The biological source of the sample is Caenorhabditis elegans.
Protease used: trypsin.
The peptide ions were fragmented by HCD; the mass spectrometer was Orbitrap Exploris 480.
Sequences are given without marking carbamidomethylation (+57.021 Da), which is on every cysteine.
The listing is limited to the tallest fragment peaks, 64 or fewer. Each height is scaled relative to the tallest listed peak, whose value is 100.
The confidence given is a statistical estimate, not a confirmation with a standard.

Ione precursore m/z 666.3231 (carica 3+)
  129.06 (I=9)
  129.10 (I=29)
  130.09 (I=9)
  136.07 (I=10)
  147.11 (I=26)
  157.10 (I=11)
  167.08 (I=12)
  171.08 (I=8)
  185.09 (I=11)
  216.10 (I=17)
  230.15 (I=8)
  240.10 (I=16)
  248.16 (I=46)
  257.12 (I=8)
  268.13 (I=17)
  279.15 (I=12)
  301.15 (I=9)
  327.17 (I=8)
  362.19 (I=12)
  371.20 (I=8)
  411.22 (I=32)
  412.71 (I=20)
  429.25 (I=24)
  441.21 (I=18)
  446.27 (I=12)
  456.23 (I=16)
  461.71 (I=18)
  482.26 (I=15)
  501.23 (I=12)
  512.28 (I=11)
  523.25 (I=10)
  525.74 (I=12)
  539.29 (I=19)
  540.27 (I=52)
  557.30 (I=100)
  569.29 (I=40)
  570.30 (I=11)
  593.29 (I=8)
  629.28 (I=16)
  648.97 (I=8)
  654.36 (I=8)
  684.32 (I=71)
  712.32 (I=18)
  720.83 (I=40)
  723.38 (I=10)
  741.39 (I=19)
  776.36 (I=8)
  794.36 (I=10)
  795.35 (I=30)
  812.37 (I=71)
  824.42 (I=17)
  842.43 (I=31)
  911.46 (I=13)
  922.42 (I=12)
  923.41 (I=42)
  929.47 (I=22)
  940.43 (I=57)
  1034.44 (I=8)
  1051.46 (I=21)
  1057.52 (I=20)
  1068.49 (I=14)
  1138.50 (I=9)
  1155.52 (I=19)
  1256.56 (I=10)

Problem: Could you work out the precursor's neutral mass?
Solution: The expression (m/z − 1.00728) × 3 evaluates to 1995.947 Da.

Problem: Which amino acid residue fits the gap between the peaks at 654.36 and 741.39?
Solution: The two peaks differ by 87.03; this matches serine (S), residue mass 87.03.

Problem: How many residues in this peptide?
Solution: Peptide length = 18 residues.

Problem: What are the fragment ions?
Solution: 147.11 = y1 +K, 248.16 = y2 +T, 411.22 = y3 +Y, 482.26 = y4 +A, 569.29 = y5 +S, 684.32 = y6 +D, 812.37 = y7 +Q, 940.43 = y8 +Q, 1068.49 = y9 +Q, 1155.52 = y10 +S, 1256.56 = y11 +T, 720.83 = y13 2+ +PS, 429.25 = b4, 557.30 = b5 +Q, 279.15 = b5 2+, 654.36 = b6 +P, 741.39 = b7 +S, 371.20 = b7 2+, 842.43 = b8 +T, 929.47 = b9 +S, 1057.52 = b10 +Q, 593.29 = b11 2+ +Q, 129.10 = y1-H2O, 130.09 = y1-NH3, 230.15 = y2-H2O, 794.36 = y7-H2O, 795.35 = y7-NH3, 922.42 = y8-H2O, 923.41 = y8-NH3, 461.71 = y8-H2O 2+, 1051.46 = y9-NH3, 525.74 = y9-H2O 2+, 1138.50 = y10-NH3, 712.32 = y13-NH3 2+, 539.29 = b5-H2O, 540.27 = b5-NH3, 723.38 = b7-H2O, 362.19 = b7-H2O 2+, 824.42 = b8-H2O, 412.71 = b8-H2O 2+, 911.46 = b9-H2O, 456.23 = b9-H2O 2+, 157.10 = int(PS-CO), 167.08 = int(PS-H2O), 185.09 = int(PS), 216.10 = int(SQ), 257.12 = int(QQ), 301.15 = int(SNV), 501.23 = int(PSTSQ), 629.28 = int(PSTSQQ), 136.07 = immonium Y

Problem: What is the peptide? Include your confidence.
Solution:
#1 KSNVQPSTSQQQDSAYTK (confident)

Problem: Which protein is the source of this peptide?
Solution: Guanyl-specific ribonuclease pgl-1 (pgl-1, Q9TZQ3), residues 458 to 475.

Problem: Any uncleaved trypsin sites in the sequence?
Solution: Total missed: 1 (after K1).